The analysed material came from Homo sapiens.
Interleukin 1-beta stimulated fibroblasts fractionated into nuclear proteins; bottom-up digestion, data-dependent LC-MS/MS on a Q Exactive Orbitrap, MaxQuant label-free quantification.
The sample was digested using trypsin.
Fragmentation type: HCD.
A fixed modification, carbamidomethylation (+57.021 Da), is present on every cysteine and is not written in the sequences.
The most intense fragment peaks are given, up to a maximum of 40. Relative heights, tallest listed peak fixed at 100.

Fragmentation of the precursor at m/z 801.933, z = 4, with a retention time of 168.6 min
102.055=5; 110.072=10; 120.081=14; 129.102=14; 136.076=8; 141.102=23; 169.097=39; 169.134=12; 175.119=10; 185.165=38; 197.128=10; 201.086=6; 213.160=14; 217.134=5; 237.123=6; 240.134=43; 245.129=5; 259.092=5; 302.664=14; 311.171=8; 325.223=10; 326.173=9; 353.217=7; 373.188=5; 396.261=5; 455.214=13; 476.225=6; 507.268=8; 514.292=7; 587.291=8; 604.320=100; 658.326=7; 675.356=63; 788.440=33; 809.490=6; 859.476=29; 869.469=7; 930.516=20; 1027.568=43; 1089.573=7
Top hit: LVNN(+0.98)GEKLEFLHKTPVEEVPAAIAPFQGR
Chance of being right: 75%
Also possible: LVN(+0.98)NGEKLEFLHKTPVEEVPAAIAPFQGR 15%
From protein: Splicing factor 3B subunit 3 (SF3B3, Q15393) | Residues: 930-958
Peaks accounted for, taking the likeliest candidate: E immonium (102.055); H immonium (110.072); F immonium (120.081); int PA-CO (141.102); int PA (169.097); int PV-CO (169.134); y1 (175.119); a2 (185.165); int PV (197.128); b2 (213.160); int PF-CO (217.134); int PAA (240.134); int PF (245.129); int EE (259.092); y5^2 (302.664); int PVE (326.173); int PAAI (353.217); int PFQ (373.188); int PVEE (455.214); y4 (507.268); y10^2 (514.292); y5-NH3 (587.291); y5 (604.320); y6-NH3 (658.326); y6 (675.356); y7 (788.440); y8 (859.476); b8 (869.469); y9 (930.516); y10 (1027.568); b19^2 (1089.573)